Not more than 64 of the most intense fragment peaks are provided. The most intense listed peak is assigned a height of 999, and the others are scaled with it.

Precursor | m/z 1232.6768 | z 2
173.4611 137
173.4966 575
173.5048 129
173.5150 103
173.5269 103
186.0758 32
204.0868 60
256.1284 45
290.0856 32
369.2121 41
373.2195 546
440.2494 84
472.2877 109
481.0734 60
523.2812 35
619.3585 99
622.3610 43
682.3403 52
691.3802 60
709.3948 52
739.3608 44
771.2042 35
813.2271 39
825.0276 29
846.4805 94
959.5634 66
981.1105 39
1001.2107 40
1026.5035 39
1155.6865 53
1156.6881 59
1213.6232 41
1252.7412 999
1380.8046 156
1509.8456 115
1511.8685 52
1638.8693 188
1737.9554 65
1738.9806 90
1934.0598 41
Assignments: 1252.7412: y11, 373.2195: y3, 1638.8693: y14, 1380.8046: y12, 1509.8456: y13, 472.2877: y4, 619.3585: y5, 846.4805: y7, 959.5634: y8, 1737.9554: y15, 1156.6881: y10 isotope, 1155.6865: y10, 709.3948: b8-H2O, 682.3403: internal PVVEEQ, 256.1284: b3-H2O, 1934.0598: y17, 369.2121: b4-H2O
Best candidate: SVSISGPVVEEQPPVLNIFVPTR, 99%
Elemental formula: C112H182N28O34 | Calculated monoisotopic mass: 2463.3373 Da | Precursor error: +0.7 ppm | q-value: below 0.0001 | Observed mass: 2463.339 Da

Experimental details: The sample material stems from Sus scrofa. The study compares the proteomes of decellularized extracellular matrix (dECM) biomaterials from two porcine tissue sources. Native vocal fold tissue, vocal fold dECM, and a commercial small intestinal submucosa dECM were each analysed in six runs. The protein sample was treated with trypsin for digestion. Data acquired on Orbitrap Fusion.